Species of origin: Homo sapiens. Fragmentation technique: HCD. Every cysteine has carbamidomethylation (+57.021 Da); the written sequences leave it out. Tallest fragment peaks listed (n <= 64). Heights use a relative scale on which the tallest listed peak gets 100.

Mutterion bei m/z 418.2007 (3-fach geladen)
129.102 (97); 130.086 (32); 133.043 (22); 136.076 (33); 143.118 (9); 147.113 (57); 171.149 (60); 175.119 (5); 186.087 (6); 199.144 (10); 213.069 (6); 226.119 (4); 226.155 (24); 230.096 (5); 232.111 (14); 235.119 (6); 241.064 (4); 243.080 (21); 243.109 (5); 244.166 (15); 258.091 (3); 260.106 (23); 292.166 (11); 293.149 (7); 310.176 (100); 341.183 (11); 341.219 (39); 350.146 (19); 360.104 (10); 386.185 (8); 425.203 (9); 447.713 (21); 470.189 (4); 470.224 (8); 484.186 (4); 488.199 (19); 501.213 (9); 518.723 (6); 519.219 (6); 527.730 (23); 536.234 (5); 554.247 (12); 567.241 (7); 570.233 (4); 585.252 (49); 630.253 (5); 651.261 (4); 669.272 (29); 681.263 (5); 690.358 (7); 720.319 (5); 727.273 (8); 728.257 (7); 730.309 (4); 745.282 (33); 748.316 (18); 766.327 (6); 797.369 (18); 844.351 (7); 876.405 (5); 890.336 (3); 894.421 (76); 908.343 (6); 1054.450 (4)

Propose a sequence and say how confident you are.
VVCPKDEDYK, probability 99%

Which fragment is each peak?
129.102: y1-H2O, 130.086: y1-NH3, 133.043: imm C(cam), 136.076: imm Y, 147.113: y1, 171.149: a2, 199.144: b2, 226.155: int. PK, 230.096: int. CP-CO, 232.111: int. VC-CO, 258.091: int. CP, 260.106: int. VC, 292.166: y2-H2O, 293.149: y2-NH3, 310.176: y2, 341.183: int. PKD, 360.104: int. DED, 386.185: int. CPK, 425.203: y3, 447.713: y7 2+, 470.224: int. PKDE, 488.199: int. KDED, 501.213: int. CPKD, 518.723: y8-H2O 2+, 519.219: y8-NH3 2+, 527.730: y8 2+, 536.234: y4-H2O, 554.247: y4, 585.252: int. PKDED, 651.261: y5-H2O, 669.272: y5, 748.316: int. PKDEDY, 797.369: y6, 876.405: y7-H2O, 894.421: y7, 1054.450: y8

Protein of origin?
Heterogeneous nuclear ribonucleoprotein U (HNRNPU, Q00839), residues 605 to 614.